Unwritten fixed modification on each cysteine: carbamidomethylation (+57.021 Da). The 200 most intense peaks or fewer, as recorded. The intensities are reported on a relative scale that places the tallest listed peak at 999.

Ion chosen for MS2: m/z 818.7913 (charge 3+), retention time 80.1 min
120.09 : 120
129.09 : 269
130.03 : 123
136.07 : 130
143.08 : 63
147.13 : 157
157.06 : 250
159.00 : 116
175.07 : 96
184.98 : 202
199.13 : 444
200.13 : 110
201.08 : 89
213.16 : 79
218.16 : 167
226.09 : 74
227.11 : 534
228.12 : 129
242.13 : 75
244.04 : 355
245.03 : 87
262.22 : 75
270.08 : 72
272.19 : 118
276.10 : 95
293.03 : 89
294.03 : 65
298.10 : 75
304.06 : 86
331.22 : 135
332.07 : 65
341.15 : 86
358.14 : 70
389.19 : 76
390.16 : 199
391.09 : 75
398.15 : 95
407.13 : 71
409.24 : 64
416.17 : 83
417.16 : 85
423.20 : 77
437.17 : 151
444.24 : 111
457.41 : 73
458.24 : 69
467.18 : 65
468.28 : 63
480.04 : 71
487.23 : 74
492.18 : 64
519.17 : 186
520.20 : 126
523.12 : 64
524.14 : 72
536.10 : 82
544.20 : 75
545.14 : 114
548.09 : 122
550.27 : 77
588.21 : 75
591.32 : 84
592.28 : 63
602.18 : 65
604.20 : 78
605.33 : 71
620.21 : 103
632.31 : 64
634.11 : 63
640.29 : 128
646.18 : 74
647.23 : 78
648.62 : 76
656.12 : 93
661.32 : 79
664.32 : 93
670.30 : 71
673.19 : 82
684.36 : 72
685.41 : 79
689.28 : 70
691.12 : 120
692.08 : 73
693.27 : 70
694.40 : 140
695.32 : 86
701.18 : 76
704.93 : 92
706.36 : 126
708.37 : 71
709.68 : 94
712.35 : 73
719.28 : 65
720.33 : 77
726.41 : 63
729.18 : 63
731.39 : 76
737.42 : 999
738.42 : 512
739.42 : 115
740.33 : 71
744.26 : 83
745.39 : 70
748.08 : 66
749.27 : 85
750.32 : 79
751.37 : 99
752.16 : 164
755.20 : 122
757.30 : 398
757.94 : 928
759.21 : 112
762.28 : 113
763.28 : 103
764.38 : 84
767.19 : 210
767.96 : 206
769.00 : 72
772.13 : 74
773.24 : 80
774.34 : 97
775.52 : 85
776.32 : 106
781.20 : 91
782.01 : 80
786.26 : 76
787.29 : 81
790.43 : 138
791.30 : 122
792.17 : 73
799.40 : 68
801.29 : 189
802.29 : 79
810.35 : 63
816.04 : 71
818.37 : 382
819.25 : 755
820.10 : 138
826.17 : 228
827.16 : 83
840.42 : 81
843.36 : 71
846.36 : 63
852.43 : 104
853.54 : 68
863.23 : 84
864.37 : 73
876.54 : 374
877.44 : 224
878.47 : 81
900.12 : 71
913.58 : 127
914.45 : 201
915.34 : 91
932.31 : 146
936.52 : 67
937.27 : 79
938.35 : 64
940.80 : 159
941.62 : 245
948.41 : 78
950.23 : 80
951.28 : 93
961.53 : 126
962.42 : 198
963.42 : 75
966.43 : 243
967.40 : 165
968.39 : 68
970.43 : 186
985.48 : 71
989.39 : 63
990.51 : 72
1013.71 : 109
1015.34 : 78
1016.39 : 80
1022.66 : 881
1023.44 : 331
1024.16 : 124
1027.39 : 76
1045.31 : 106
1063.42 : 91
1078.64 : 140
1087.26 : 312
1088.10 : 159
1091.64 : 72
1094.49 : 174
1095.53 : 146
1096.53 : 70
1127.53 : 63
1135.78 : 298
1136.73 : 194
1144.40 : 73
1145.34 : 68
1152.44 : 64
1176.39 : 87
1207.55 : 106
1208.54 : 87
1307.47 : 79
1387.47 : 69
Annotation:
| m/z | ion |
|---|---|
| 147.13 | y1 |
| 218.16 | y2 |
| 331.22 | y3 |
| 444.24 | y4 |
| 640.29 | y6 |
| 737.42 | y7 |
| 852.43 | y8 |
| 966.43 | y9 |
| 1094.49 | y10 |
| 1207.55 | y11 |
| 755.20 | y14++ |
| 790.43 | y15++ |
| 826.17 | y16++ |
| 876.54 | y17++ |
| 1022.66 | y19++ |
| 1087.26 | y20++ |
| 1135.78 | y21++ |
| 757.30 | y21+++ |
| 184.98 | b2 |
| 157.06 | a2 |
| 136.07 | imm(Y) |
| 738.42 | y7 iso1 |
| 853.54 | y8 iso1 |
| 967.40 | y9 iso1 |
| 1095.53 | y10 iso1 |
| 1208.54 | y11 iso1 |
Shortlist:
1. LAPEYETAATSLLKNDPPVLLAK 99%
Mods: none
Calculated mass: 2453.3417 Da
Precursor error: +4.2 ppm
Intensity explained: 25%
Cleavages seen: 17 of 22
Order taken from the database: L1-A2, Y5-E6, T10-L12, P18-V19

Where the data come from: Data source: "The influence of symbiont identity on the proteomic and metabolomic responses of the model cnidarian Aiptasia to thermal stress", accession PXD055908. Sample source (organism): Exaiptasia diaphana. Proteins were proteolysed with trypsin. Instrument and fragmentation method: Orbitrap Fusion Lumos, HCD. The fragment scans are low resolution (about ±0.5 m/z).